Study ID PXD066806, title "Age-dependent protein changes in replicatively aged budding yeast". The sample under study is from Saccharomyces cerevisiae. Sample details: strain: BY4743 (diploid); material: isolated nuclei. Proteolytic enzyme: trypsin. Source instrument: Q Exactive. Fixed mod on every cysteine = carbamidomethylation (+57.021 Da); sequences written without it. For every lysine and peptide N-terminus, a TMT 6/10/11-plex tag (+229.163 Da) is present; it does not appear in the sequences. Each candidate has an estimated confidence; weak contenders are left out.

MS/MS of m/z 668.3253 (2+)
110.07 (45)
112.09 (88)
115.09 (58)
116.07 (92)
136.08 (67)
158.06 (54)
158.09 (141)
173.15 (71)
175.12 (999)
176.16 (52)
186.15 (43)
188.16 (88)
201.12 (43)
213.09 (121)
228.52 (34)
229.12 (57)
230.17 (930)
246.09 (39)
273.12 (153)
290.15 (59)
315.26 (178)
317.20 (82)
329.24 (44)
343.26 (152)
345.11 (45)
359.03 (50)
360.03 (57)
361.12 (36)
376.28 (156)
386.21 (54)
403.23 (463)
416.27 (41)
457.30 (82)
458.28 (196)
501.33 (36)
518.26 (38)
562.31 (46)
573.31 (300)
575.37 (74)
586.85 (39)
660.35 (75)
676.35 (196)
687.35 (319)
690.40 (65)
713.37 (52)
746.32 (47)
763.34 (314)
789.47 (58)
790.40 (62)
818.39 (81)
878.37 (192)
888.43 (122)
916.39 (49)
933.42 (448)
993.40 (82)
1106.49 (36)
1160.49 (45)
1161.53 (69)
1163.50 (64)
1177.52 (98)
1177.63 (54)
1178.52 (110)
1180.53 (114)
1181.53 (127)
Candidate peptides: {"IDDNMDLDR": 0.99}
Modified residues: only the fixed ones | Elemental formula: C51[13C]4H91N14[15N]O21S | Calculated monoisotopic mass: 1334.6339 Da | Precursor mass error: +1.6 ppm | Explained intensity: 68% | Backbone bonds with an ion: 8 of 8 | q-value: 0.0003 | Source protein: Translation initiation factor eIF2B subunit epsilon (GCD6, P32501) | Position in protein: 420-428 | Protein's organism: Saccharomyces cerevisiae | Neutral mass: 1334.636 Da
Fragment ions: Imm-R-NH3 (112.09); y1-NH3 (158.09); y1 (175.12); internal-DL-CO (201.12); internal-DL (229.12); tag ion (230.17); internal-NM (246.09); y2-NH3 (273.12); y2 (290.15); a1 (315.26); b1 (343.26); internal-DDN (345.11); internal-DNM (361.12); y3-NH3 (386.21); y3 (403.23); b2 (458.28); y4 (518.26); b3 (573.31); b4 (687.35); y6-NH3 (746.32); y6 (763.34); a5 (790.40); b5 (818.39); y7 (878.37); b6-NH3 (916.39); b6 (933.42); y8 (993.40); b8 (1161.53)